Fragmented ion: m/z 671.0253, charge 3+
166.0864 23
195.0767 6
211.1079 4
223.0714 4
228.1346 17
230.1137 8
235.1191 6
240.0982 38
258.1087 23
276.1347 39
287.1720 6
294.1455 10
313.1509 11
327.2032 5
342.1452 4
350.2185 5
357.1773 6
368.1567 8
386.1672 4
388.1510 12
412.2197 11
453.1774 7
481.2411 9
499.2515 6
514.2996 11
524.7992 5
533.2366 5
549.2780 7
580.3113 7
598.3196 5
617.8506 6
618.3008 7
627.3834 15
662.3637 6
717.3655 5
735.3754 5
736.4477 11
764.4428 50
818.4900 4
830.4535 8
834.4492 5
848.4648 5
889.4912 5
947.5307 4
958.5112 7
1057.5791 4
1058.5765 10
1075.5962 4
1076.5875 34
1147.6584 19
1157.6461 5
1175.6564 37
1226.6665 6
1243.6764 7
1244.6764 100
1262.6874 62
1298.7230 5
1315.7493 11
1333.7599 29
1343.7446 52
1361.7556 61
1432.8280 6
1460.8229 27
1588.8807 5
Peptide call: TGKQVIHPSQVSVVQEQF
Probability correct: 0.99
Also possible: none found
Mods: none
Formula: C89H143N25O28
Monoisotopic mass: 2010.0534 Da
Matched intensity: 82%
Bond coverage: 12 of 17
Protein: Citramalyl-CoA lyase, mitochondrial (C01G10.7, Q93167)
Position in protein: 252-269
Precursor neutral mass: 2010.054 Da
Order not shown by the fragments: T1-K3, Q4-V5, P8-Q10
Fragment annotation: 166.0864 -> y1, 294.1455 -> y2, 287.1720 -> b3, 514.2996 -> b5, 627.3834 -> b6, 764.4428 -> b7, 1076.5875 -> b10, 1175.6564 -> b11, 1262.6874 -> b12, 1361.7556 -> b13, 1460.8229 -> b14, 1588.8807 -> b15, 276.1347 -> y2-H2O, 533.2366 -> y4-H2O, 1058.5765 -> b10-H2O, 1157.6461 -> b11-H2O, 1244.6764 -> b12-H2O, 1343.7446 -> b13-H2O, 736.4477 -> a7, 1147.6584 -> a11, 1333.7599 -> a13, 1432.8280 -> a14, 228.1346 -> int. QV, 230.1137 -> int. QE-CO, 235.1191 -> int. HP, 240.0982 -> int. QE-H2O, 258.1087 -> int. QE, 313.1509 -> int. PSQ, 327.2032 -> int. VVQ, 350.2185 -> int. VIH, 357.1773 -> int. VQE, 368.1567 -> int. QEQ-H2O, 386.1672 -> int. QEQ, 412.2197 -> int. PSQV, 499.2515 -> int. PSQVS, 598.3196 -> int. PSQVSV

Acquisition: Sample organism: Caenorhabditis elegans. Enzyme used for proteolysis: chymotrypsin.